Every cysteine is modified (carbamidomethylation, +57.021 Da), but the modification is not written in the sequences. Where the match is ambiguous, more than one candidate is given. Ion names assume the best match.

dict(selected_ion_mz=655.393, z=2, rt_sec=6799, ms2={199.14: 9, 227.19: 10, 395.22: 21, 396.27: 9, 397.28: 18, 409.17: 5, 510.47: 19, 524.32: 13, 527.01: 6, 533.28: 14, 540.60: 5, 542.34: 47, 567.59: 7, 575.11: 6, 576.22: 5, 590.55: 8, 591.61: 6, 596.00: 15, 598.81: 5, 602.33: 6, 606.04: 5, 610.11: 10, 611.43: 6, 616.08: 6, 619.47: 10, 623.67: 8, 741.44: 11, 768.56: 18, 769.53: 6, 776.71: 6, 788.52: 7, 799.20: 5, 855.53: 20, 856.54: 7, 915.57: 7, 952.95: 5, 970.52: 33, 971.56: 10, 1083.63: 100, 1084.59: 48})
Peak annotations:
395.22,y_3 +FTK
855.53,y_7
970.52,y_8 +D
1083.63,y_9 +L
598.81,y_10 2+ +I
227.19,b_2 +LI
915.57,b_8
533.28,y_9-H2O 2+
199.14,a_2
524.32,b_5-H2O or y_4-H2O
542.34,y_4 or b_5
768.56,y_6 or b_7
856.54,y_7 iso1
971.56,y_8 iso1
1084.59,y_9 iso1
Proposed sequence: LILDSLIFFTK
Confidence: 99%
Close rivals: none
Chemical formula: C65H104N12O16 | Backbone bonds with an ion: 5 of 10 | Protein: Alkaline amylopullulanas (mhp605, Q5ZZV2) | Residues: 312-322 | Neutral mass: 1308.771 Da

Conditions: Organisms in this study: Mesomycoplasma hyopneumoniae 232 and Mycoplasma feriruminatoris. Sample conditions: strain: 232; material: cells; medium: Hayflick medium without glucose with 0.5% sodium pyruvate; time: 48 h growth. Proteolytic enzyme: trypsin. Instrument: LTQ Orbitrap Velos (fragmentation by CID). Fragments were measured at unit resolution, so match them within 0.5 m/z.